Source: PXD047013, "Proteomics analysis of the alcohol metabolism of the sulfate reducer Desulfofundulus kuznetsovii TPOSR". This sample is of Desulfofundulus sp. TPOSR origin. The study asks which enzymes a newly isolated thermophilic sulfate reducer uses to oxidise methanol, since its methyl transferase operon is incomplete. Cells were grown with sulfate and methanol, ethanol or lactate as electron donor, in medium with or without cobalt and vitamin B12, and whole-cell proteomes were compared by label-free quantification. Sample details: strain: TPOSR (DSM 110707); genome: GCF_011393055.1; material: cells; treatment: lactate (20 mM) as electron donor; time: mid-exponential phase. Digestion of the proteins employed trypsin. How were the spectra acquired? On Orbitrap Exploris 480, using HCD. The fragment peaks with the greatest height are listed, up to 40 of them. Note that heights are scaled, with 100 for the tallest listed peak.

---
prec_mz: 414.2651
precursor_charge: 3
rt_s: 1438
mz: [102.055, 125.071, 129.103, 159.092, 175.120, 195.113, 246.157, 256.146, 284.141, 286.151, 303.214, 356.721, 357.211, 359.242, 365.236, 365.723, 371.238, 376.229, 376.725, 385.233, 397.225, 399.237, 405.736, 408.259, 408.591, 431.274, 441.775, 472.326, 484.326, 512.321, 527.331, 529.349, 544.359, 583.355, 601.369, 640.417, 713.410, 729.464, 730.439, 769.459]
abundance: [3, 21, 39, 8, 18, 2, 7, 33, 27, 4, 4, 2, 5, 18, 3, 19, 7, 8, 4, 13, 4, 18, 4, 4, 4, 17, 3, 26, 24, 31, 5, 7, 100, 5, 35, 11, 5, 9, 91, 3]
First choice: RLASVLELLAR [60%] / RLASVLLELAR [15%] / another sequence or form [25%]
The peaks leave doubt about the order of one residue pair.
Measured neutral mass: 1239.773 Da
Fragment assignments for the first candidate: imm. E (102.055), y1 (175.120), y2 (246.157), y3 (359.242), b7-H2O(2+) (376.229), b7(2+) (385.233), precursor-H2O(3+) (408.259), precursor-NH3(3+) (408.591), b8(2+) (441.775), y4 (472.326), b5 (527.331), y5-H2O (583.355), y5 (601.369), b6 (640.417), b7 (769.459)